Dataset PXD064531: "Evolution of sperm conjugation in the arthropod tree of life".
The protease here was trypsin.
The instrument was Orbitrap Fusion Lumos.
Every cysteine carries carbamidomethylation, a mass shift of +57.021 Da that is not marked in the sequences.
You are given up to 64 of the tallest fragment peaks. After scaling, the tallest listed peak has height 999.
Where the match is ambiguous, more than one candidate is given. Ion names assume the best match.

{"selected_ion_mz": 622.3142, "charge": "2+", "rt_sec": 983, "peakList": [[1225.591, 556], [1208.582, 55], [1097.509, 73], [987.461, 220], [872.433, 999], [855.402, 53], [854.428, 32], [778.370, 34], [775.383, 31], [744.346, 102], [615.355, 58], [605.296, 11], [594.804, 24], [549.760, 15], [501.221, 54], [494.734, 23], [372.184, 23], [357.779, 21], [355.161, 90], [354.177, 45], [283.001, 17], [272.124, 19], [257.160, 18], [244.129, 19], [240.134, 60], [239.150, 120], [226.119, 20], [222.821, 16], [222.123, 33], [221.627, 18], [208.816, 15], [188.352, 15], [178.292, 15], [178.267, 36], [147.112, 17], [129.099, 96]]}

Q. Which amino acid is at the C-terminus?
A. Lysine (K)

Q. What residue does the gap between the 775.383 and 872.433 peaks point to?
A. A gap of 97.050 fits proline (P), residue mass 97.053.

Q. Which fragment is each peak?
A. 872.433 y7, 987.461 y8, 239.150 b2-H2O, 355.161 b3-NH3, 1097.509 b9, 240.134 b2-NH3, 615.355 y5, 501.221 internal PCSR, 855.402 y7-NH3, 354.177 b3-H2O, 854.428 y7-H2O, 775.383 y6, 372.184 b3, 226.119 internal PQ, 244.129 internal KD, 257.160 b2, 147.112 y1, 549.760 y9-NH3^2+

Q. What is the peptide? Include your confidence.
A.
#1 QKDPCSRPQK, almost certain

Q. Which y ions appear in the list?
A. y1, y5, y6, y7 and y8.